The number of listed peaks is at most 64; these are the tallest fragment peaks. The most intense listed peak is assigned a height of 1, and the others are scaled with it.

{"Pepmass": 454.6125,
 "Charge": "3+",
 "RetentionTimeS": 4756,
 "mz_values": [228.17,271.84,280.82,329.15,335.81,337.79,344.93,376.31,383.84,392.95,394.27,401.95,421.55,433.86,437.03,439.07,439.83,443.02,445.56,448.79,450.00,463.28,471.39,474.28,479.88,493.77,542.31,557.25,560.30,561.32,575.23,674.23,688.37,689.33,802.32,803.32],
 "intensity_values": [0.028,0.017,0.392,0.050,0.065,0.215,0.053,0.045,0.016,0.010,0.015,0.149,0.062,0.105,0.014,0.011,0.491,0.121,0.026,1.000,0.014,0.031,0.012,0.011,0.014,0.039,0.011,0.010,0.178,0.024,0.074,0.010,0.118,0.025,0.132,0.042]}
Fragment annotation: 376.31 is y1 +K[+229.1629], 463.28 is y2 +S, 560.30 is y3 +P, 280.82 is y3 2+, 337.79 is y4 2+ +N, 474.28 is b2 +[+229.1629]-ML, 575.23 is b3 +T, 688.37 is b4 +I, 344.93 is b4 2+, 802.32 is b5 +N, 401.95 is b5 2+, 493.77 is b7 2+ +PS, 335.81 is b4-H2O 2+, 448.79 is precursor-H2O 3+, 561.32 is y3 M+1, 689.33 is b4 M+1, 803.32 is b5 M+1
First choice: [+229.1629]-MLTINPSK[+229.1629]
Confidence in the match: high, 99%
Molecular formula: C55[13C]8H110N12[15N]2O16S
Calculated mass: 1360.8154 Da
Backbone bonds with an ion: 6 of 7
From protein: Calcium/calmodulin-dependent protein kinase type II subunit alpha (Camk2a, P11798)
Residues: 251-258
Protein's organism: Mus musculus

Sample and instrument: The sample was obtained from Mus musculus. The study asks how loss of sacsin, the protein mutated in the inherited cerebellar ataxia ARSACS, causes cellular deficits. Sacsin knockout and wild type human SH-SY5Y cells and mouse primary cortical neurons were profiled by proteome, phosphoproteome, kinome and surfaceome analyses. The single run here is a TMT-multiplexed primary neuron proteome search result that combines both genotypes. Enzyme used for proteolysis: trypsin. The experiment used CID for fragmentation. Expect fragment mass errors of up to 0.5 m/z.